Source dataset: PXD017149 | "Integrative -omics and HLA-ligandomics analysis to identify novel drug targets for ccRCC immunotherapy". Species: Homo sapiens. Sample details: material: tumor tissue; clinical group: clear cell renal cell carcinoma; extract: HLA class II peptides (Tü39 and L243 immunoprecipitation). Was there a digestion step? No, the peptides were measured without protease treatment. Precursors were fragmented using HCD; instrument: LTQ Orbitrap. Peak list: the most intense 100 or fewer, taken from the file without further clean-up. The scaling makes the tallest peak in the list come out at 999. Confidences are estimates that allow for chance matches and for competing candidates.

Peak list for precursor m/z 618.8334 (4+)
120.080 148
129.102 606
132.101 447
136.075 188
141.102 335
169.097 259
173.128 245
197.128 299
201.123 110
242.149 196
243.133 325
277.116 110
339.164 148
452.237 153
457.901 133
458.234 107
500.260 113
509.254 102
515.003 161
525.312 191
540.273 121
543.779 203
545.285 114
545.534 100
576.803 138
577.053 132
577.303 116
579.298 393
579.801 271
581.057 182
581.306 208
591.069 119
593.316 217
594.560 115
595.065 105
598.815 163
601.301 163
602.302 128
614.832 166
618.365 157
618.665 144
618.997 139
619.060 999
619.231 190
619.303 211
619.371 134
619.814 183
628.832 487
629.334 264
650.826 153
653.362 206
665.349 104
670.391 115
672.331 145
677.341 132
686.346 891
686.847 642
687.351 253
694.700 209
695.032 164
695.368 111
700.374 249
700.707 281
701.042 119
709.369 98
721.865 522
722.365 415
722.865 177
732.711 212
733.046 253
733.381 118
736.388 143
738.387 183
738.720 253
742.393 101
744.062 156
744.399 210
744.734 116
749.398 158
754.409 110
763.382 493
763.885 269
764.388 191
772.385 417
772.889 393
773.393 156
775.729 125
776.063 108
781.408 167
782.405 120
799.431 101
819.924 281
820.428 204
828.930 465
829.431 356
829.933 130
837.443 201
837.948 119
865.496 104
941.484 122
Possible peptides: {"APSLRPKDYEVDATLKSLNNQI": "99%"}
Molecular formula: C108H178N30O36
Calculated mass: 2471.3020 Da
Protein match: Collagen alpha-2(I) chain (COL1A2, P08123)
Residues: 1125-1146
Organism: Homo sapiens
Order taken from the database: A1-P2, S3-R5, P6-E10, K16-N19
Explained peaks: 132.101 -> y1 | 136.075 -> Imm-Y | 141.102 -> a2 | 169.097 -> b2 | 173.128 -> int. SL-CO | 201.123 -> int. SL | 242.149 -> y2-H2O | 243.133 -> y2-NH3 | 457.901 -> b12³⁺ | 458.234 -> b12³⁺ isotope | 525.312 -> b5 | 579.298 -> b10²⁺ | 579.801 -> b10²⁺ isotope | 628.832 -> b11²⁺ | 629.334 -> b11²⁺ isotope | 677.341 -> b12-H2O²⁺ | 686.346 -> b12²⁺ | 686.847 -> b12²⁺ isotope | 687.351 -> b12²⁺ 2nd isotope | 700.374 -> b19³⁺ | 700.707 -> b19³⁺ isotope | 701.042 -> b19³⁺ 2nd isotope | 721.865 -> b13²⁺ | 722.365 -> b13²⁺ isotope | 722.865 -> b13²⁺ 2nd isotope | 738.387 -> b20³⁺ | 738.720 -> b20³⁺ isotope | 763.382 -> b14-H2O²⁺ | 763.885 -> b14-H2O²⁺ isotope | 764.388 -> b14-H2O²⁺ 2nd isotope | 772.385 -> b14²⁺ | 772.889 -> b14²⁺ isotope | 773.393 -> b14²⁺ 2nd isotope | 799.431 -> y7-NH3 | 819.924 -> b15-H2O²⁺ | 820.428 -> b15-H2O²⁺ isotope | 828.930 -> b15²⁺ | 829.431 -> b15²⁺ isotope | 829.933 -> b15²⁺ 2nd isotope